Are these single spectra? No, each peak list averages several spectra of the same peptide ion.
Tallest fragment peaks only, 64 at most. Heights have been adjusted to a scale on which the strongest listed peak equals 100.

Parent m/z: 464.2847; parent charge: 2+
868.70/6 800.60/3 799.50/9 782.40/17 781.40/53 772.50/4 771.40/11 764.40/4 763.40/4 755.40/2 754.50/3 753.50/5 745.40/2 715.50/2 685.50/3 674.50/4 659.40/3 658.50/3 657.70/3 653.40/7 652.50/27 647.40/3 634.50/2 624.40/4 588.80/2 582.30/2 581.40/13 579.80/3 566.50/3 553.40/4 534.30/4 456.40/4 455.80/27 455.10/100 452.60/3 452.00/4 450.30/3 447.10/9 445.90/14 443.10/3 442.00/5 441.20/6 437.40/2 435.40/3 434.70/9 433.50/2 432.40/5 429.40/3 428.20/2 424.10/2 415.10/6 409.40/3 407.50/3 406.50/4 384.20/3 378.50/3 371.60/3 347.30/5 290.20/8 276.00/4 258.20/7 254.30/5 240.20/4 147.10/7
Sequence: RPLTIAEK (0.98)
Mods: none; Protein: Lanosterol synthase erg7 (erg7, Q10231); Protein's organism: Schizosaccharomyces pombe; Stretches of unproven order: L3-I5
Interpreted peaks:
147.10: y1
347.30: y3
674.50: y6
771.40: y7
254.30: b2
581.40: b5
652.50: b6
781.40: b7
258.20: y2-H2O
450.30: b4-H2O
634.50: b6-H2O
763.40: b7-H2O
455.10: parent-H2O(2+)
582.30: b5 M+1
653.40: b6 M+1
772.50: y7 M+1
782.40: b7 M+1

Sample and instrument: Species sampled: Schizosaccharomyces pombe. Spectra were acquired by CID fragmentation. Low-resolution MS/MS; allow 0.5 m/z on fragment masses.